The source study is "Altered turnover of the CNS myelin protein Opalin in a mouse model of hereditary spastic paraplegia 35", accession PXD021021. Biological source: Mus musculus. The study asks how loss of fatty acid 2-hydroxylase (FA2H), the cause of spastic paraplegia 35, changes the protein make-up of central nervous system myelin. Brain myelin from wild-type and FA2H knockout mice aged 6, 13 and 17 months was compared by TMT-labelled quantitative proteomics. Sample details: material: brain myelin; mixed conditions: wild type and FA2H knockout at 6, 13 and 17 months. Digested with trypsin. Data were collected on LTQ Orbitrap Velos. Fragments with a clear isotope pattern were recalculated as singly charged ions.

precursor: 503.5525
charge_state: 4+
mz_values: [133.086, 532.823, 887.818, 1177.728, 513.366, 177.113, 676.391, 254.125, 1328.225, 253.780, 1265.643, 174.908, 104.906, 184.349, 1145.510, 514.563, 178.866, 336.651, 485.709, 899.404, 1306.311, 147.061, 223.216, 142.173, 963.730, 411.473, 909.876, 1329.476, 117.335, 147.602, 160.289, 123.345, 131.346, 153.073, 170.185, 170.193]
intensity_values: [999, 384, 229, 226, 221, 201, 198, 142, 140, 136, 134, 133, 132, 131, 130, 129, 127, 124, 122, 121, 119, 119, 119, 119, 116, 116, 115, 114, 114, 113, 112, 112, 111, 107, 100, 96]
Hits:
- [TMT6plex]-AVLFC[Propionamide]LSEDK[TMT6plex]K[TMT6plex], strong, 90%
Chemical formula: C83[13C]12H158N17[15N]3O24S
Monoisotopic mass: 2010.1792 Da
Precursor mass error: +0.8 ppm
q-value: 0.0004
Protein: Cofilin-1 (Cfl1, P18760)
Residues: 35-45
Residues whose order the peaks leave open: A1-L3, S7-K11
Annotated peaks:
m/z 513.366: b3
m/z 532.823: y5^2+
m/z 676.391: y7^2+
m/z 1177.728: y6